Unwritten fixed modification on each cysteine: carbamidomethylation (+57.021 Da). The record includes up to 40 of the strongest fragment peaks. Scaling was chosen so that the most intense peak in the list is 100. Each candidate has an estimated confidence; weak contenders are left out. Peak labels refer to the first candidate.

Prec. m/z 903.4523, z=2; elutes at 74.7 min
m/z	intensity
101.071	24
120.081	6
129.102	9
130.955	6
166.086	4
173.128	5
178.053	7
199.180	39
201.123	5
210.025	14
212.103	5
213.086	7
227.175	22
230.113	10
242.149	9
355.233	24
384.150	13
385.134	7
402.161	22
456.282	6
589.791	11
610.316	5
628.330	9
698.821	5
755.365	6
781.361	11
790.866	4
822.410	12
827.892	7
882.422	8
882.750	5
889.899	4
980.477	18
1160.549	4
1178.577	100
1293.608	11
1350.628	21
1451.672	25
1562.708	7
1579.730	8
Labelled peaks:
166.086,y1
822.410,y8
980.477,y10
1178.577,y12
589.791,y12²⁺
1293.608,y13
1350.628,y14
1451.672,y15
1579.730,y16
227.175,b2
355.233,b3
456.282,b4
628.330,b6
1562.708,y16-NH3
781.361,y16-H2O²⁺
610.316,b6-H2O
755.365,b16-H2O²⁺
199.180,a2
173.128,internal SI-CO
201.123,internal SI
212.103,internal QT-H2O
213.086,internal DP
230.113,internal QT
242.149,internal IQ
402.161,internal QTGD
101.071,imm(Q)
120.081,imm(F)
Interpretation: IIQTGDPTGTGRGGESIF - 0.90
Precursor error: -3.0 ppm
Share of listed intensity explained: 82%
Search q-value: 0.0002
Source protein: Peptidyl-prolyl cis-trans isomerase-like 4 (PPIL4, Q8WUA2)
Protein's organism: Homo sapiens
Measured neutral mass: 1804.890 Da
Order taken from the database: P7-T8, G9-T10, G11-I17

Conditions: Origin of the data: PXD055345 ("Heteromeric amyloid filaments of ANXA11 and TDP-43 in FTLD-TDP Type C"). Sample: Homo sapiens. Sample details: material: prefrontal cortex, sarkosyl-insoluble filament extract; clinical group: FTLD-TDP type C; extract: sarkosyl-insoluble, chymotrypsin digest; fraction: 4. Digestion of the proteins employed chymotrypsin. Setup: Q Exactive Plus, HCD.